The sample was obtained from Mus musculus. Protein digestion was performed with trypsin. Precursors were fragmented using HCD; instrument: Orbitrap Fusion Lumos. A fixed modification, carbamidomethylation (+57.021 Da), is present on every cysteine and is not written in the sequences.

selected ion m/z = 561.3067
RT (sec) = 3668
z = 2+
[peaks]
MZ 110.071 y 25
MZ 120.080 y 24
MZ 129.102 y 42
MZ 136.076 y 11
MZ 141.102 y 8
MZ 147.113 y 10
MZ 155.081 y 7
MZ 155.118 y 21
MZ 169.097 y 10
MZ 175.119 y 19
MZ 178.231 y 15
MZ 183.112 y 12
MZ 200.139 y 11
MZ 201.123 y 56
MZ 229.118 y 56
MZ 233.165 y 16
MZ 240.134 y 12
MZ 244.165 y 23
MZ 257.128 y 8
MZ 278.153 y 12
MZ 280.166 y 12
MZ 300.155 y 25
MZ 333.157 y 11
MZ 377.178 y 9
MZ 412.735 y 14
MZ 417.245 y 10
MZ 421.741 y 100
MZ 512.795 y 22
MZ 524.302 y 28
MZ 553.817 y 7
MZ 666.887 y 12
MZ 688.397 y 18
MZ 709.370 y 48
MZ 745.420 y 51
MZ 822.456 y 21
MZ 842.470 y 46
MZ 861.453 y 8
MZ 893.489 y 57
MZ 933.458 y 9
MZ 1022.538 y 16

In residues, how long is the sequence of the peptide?
10 amino acid residues.

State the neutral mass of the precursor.
1120.599 Da, from (m/z − 1.00728) × 2.

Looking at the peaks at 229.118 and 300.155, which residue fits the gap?
A residue mass of 71.037, that of alanine (A), matches the observed gap of 71.037.

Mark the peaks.
147.113  y1
278.153  y2
709.370  y6
822.456  y7
893.489  y8
1022.538  y9
229.118  b2
300.155  b3
129.102  y1-H2O
201.123  a2
333.157  int(GQF)
120.080  imm(F)

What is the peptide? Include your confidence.
VEALGQFVMK 99%